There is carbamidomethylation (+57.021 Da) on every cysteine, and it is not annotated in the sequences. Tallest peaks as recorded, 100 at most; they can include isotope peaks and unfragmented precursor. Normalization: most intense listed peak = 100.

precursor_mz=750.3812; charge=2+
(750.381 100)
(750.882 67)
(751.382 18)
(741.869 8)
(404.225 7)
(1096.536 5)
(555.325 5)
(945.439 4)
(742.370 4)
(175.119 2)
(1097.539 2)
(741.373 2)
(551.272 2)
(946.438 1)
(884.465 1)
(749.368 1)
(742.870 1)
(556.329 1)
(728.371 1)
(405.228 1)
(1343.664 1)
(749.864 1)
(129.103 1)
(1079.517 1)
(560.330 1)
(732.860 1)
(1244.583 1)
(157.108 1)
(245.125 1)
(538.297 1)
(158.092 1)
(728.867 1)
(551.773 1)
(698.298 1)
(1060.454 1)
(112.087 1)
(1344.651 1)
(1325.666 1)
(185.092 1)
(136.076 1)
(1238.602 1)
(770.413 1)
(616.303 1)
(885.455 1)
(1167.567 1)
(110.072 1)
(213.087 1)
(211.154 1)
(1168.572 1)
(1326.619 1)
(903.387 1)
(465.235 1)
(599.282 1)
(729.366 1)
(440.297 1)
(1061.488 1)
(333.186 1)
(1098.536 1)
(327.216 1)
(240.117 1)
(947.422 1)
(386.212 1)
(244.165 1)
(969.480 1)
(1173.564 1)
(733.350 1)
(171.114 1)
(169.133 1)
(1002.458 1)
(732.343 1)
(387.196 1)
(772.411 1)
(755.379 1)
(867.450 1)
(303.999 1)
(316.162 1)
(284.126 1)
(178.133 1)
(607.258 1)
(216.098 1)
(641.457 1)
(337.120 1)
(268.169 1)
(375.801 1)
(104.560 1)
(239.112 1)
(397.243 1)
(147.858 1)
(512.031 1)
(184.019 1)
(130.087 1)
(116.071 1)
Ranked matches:
#1 RVAIDNTNPDAASR 0.99
Theoretical neutral mass: 1498.7488 Da | Intensity explained: 94% | Measured neutral mass: 1498.748 Da | Residues whose order the peaks leave open: N6-T7, P9-D10
What each peak is: 750.381 = parent²⁺, 750.882 = parent²⁺ iso1, 751.382 = parent²⁺ iso2, 741.869 = parent-NH3²⁺, 404.225 = y4, 1096.536 = b10, 555.325 = b5, 945.439 = y9, 742.370 = parent-NH3²⁺ iso1, 175.119 = y1, 1097.539 = b10 iso1, 741.373 = parent-H2O²⁺, 946.438 = y9 iso1, 884.465 = b8, 742.870 = parent-NH3²⁺ iso2, 556.329 = b5 iso1, 405.228 = y4 iso1, 1343.664 = y13, 1079.517 = b10-NH3, 1244.583 = y12, 157.108 = y1-H2O, 245.125 = y2-NH3, 538.297 = b5-NH3, 158.092 = y1-NH3, 1060.454 = y10, 112.087 = R-NH3 immonium, 1325.666 = b13, 185.092 = internal PD-CO, 1238.602 = b12, 770.413 = b7, 616.303 = y6, 1167.567 = b11, 213.087 = internal PD, 1168.572 = b11 iso1, 1326.619 = y13-NH3, 599.282 = y6-NH3, 440.297 = b4, 333.186 = y3, 1098.536 = b10 iso2, 327.216 = b3, 386.212 = y4-H2O, 1173.564 = y11, 171.114 = internal VA, 387.196 = y4-NH3, 316.162 = y3-NH3, 284.126 = internal PDA, 216.098 = internal NT

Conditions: The analysed material came from Homo sapiens. Tandem mass spectra were obtained by HCD.